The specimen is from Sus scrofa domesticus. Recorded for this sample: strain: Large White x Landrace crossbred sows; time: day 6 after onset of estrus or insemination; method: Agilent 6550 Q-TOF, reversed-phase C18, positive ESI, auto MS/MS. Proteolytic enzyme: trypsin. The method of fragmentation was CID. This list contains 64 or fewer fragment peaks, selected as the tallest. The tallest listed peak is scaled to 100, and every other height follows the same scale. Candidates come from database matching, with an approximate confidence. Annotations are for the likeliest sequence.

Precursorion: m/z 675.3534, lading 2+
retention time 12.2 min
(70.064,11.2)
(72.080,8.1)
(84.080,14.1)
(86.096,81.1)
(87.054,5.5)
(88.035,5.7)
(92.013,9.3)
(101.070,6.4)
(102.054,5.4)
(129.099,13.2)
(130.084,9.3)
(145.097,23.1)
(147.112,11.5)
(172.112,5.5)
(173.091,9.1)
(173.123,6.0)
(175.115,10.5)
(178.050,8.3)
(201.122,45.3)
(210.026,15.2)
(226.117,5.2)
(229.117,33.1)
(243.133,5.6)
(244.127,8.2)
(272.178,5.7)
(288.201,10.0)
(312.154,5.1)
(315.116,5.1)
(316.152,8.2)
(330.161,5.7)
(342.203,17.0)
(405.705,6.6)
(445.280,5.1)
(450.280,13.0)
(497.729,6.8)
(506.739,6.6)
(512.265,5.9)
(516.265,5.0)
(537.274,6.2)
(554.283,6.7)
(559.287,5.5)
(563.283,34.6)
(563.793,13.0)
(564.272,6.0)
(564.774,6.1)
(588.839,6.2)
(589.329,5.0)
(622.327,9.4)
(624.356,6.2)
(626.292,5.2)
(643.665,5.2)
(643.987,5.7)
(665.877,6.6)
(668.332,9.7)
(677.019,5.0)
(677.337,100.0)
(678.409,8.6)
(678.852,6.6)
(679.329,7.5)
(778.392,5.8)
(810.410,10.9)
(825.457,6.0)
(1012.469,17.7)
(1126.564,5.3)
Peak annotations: 677.337 y6; 86.096 imm(L/I); 84.080 imm(K-17); 147.112 y1; 130.084 y1-17; 554.283 y10^2+; 101.070 imm(Q); 564.272 y5; 778.392 y7; 330.161 b3; 243.133 b2; 102.054 imm(E); 312.154 b3-18
Best hit: LESLETLSSDQK 90%
Monoisotopic mass: 1348.6722 Da
Matched intensity: 34%
Bonds covered: 6 of 11
Measured neutral mass: 1348.692 Da
Residues the ladder does not order: L1-E2, L4-E5, S8-Q11